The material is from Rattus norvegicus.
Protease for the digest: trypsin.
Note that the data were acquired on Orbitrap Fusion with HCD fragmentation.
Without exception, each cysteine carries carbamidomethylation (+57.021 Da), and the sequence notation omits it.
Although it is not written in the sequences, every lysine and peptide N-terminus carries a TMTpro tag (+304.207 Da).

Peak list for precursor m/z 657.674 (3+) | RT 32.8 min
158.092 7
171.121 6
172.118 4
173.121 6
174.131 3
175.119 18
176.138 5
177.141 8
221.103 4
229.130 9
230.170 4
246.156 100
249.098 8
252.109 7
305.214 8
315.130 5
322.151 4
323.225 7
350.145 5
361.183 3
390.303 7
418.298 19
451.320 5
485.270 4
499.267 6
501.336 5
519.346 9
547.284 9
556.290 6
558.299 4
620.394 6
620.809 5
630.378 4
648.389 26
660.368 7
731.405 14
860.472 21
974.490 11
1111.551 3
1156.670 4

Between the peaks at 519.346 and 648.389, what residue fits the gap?
They sit 129.043 apart, and that matches glutamate (E) (residue mass 129.043).

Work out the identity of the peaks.
y1-NH3 (158.092), y1 (175.119), y2-NH3 (229.130), y2 (246.156), internal HN (252.109), tag ion (305.214), internal NEA (315.130), internal PDH (350.145), y3 (361.183), a1 (390.303), b1 (418.298), b6^2 (499.267), b2-H2O (501.336), b2 (519.346), y5 (547.284), b7^2 (556.290), a3 (620.394), b8^2 (620.809), b3-H2O (630.378), b3 (648.389), y6 (660.368), y7 (731.405), b5 (860.472), y9 (974.490)

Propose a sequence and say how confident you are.
LTEPDHNEALSVDAR
Est. probability: 99%
Other candidates: n/a

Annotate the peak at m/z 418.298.
mz=418.298; ion=b1; description=the first residue (L), charge 1+

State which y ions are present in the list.
y1, y2, y3, y5, y6, y7 and y9.